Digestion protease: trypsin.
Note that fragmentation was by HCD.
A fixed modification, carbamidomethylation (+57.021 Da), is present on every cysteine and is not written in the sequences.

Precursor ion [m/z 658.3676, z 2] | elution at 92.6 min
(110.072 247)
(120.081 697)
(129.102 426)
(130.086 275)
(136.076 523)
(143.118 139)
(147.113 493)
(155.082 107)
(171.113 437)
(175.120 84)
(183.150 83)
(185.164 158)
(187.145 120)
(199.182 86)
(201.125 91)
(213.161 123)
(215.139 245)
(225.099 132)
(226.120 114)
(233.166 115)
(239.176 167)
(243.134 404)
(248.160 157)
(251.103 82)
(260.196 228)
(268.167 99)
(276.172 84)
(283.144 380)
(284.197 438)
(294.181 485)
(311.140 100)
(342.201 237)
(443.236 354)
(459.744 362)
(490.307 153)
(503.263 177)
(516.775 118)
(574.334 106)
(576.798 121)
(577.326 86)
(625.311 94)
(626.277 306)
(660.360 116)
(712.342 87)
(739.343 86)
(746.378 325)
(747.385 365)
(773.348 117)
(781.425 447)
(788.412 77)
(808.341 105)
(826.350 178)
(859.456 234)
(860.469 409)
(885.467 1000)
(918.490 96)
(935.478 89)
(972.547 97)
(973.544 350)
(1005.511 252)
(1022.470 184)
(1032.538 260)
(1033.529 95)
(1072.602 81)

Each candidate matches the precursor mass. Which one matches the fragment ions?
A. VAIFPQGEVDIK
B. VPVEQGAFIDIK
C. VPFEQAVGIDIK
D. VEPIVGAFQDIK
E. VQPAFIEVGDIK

The answer is A. Matched b and y ion counts: 10 for A, 2 for B, 3 for C, 2 for D and 3 for E.

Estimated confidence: secure, 99%
Fragment annotation:
147.11  y1
260.20  y2
660.36  y6
788.41  y7
885.47  y8
443.24  y8 2+
1032.54  y9
516.78  y9 2+
171.11  b2
284.20  b3
129.10  y1-H2O
130.09  y1-NH3
143.12  a2
626.28  internal PQGEVD
120.08  imm. F